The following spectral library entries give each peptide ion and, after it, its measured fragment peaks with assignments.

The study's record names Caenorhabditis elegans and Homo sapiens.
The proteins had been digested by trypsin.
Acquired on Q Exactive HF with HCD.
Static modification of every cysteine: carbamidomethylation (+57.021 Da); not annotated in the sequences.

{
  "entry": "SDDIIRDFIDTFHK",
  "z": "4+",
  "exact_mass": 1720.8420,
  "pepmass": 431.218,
  "mass": [120.081,157.061,201.123,284.171,203.066,647.316,760.397,175.071,532.289,266.161,185.056,646.348,156.077,613.333,318.092,504.296,285.135,147.113,129.103,131.082,875.424,501.211,386.181,815.390,130.087,498.305,645.371,728.359,229.119,473.215,366.706,231.062,732.406,467.736,391.208,266.649,646.842,847.441,629.303,617.377],
  "RelativeIntensity": [1.000,0.769,0.730,0.502,0.497,0.475,0.425,0.385,0.344,0.325,0.318,0.282,0.258,0.251,0.213,0.205,0.204,0.166,0.152,0.139,0.136,0.133,0.123,0.121,0.121,0.119,0.119,0.119,0.116,0.113,0.113,0.109,0.104,0.104,0.099,0.098,0.098,0.095,0.093,0.092],
  "assignment": ["F immonium","","int. DI-CO","y2","b2","y5","y6","a2","y4","y2-H2O","b2-H2O","y10²⁺","","","b3","","int. FH","y1","y1-H2O","","","int. DTFH","int. TFH","b7","y1-NH3","int. DIIR","","","int. DI","b8-NH3²⁺","","int. DD","","","","y4²⁺","","","y5-H2O",""]
}
Match probability: 0.99

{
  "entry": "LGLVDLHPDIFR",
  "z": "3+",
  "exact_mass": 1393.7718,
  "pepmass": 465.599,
  "mass": [647.352,110.072,171.113,143.118,435.271,784.410,392.709,175.119,251.150,1012.524,556.298,185.165,366.177,328.187,385.207,897.489,506.764,550.297,437.250,223.156,641.350,166.061,324.179,234.123,449.250,128.071,120.081,213.087,630.328,215.102,635.345,607.359,1111.584,383.704,286.139,284.196,270.182,288.203,201.123,326.172],
  "RelativeIntensity": [1.000,0.487,0.328,0.323,0.291,0.233,0.196,0.153,0.149,0.142,0.114,0.100,0.091,0.083,0.083,0.081,0.081,0.071,0.070,0.065,0.058,0.054,0.052,0.052,0.047,0.044,0.043,0.042,0.042,0.042,0.041,0.040,0.038,0.038,0.035,0.035,0.034,0.034,0.031,0.031],
  "assignment": ["y5","H immonium","b2","a2","y3","y6","y6²⁺","y1","int. LH","y8","y9²⁺","","int. DLH","int. LVD","int. GLVD","y7","y8²⁺","y4","","int. LH-CO","y11²⁺","","y5²⁺","","y7²⁺","","F immonium","int. PD","y5-NH3","int. VD","","","y9","y6-H2O²⁺","","b3","int. GLV","","","int. PDI"]
}
Match probability: 0.99